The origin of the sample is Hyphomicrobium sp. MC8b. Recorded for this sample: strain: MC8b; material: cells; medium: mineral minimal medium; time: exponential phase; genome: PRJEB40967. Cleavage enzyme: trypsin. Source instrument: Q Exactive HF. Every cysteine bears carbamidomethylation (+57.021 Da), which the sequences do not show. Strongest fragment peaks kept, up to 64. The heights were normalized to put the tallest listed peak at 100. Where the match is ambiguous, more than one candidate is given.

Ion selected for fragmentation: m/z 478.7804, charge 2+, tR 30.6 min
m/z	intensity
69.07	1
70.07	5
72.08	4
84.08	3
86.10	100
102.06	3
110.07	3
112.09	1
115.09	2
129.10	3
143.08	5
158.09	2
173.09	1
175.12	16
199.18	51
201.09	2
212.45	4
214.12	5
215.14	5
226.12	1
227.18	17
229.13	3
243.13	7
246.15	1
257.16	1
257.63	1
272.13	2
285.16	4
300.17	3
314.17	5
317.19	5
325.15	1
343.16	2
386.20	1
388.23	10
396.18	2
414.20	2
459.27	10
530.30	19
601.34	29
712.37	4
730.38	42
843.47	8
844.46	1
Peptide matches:
1. ILEAAAAAAR - confident
Chemical formula: C41H73N13O13; Calculated monoisotopic mass: 955.5451 Da; Precursor error: +1.2 ppm; Share of listed intensity explained: 91%; Cleavages seen: 9 of 9; Observed mass: 955.546 Da
Fragment matches: immonium L/I at 86.10, a2 at 199.18, y8 at 730.38, y7 at 601.34, y6 at 530.30, b2 at 227.18, y1 at 175.12, y5 at 459.27, y4 at 388.23, y9 at 843.47, internal LE at 243.13, y3 at 317.19, internal LE-CO at 215.14, internal AA at 143.08, internal LEA at 314.17, internal AAA at 214.12, internal AAAA at 285.16, y8-H2O at 712.37, y3-NH3 at 300.17, y2-NH3 at 229.13, immonium E at 102.06, internal EAA at 272.13, y1-NH3 at 158.09, internal AA-CO at 115.09, internal EA at 201.09, internal EAAA at 343.16, y2 at 246.15, internal EA-CO at 173.09, immonium R-NH3 at 112.09